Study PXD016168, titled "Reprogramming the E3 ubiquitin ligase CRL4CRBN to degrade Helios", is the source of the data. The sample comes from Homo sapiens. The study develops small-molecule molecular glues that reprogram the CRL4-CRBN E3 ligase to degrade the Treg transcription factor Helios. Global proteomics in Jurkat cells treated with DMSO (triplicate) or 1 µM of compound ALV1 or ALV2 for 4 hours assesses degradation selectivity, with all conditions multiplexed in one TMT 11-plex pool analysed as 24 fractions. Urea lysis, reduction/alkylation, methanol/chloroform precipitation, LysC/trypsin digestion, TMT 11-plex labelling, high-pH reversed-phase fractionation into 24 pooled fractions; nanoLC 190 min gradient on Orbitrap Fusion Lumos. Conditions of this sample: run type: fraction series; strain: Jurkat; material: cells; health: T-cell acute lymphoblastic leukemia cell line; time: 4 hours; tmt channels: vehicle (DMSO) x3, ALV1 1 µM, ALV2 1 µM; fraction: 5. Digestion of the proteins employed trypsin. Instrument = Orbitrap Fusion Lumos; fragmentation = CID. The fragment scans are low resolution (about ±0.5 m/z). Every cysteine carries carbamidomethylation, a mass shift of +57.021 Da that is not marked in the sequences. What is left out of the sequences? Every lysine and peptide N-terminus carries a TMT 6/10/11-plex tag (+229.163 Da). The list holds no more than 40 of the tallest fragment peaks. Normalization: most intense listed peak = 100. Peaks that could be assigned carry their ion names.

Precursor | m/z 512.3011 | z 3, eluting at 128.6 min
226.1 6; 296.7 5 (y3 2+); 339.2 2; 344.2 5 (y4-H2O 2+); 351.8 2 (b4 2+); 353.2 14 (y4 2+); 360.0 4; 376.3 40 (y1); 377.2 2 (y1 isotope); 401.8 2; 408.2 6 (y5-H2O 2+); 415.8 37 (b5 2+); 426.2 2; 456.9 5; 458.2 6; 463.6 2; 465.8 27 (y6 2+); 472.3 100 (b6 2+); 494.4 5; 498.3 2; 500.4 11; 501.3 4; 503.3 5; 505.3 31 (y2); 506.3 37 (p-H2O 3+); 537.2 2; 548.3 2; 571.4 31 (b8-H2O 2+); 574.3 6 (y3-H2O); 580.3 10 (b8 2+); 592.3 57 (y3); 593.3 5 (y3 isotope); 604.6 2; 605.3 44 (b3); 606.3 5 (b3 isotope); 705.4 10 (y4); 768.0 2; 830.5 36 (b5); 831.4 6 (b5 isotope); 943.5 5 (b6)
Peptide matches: {"DFLPQLSEK": "very high, 99%"}
Modifications: only the fixed ones; Elemental formula: C65[13C]8H117N13[15N]2O20; Calculated monoisotopic mass: 1533.8808 Da; Matched intensity: 89%; From protein: TBC1 domain family member 9B (TBC1D9B, Q66K14); Residues: 648-656; Order not shown by the fragments: D1-L3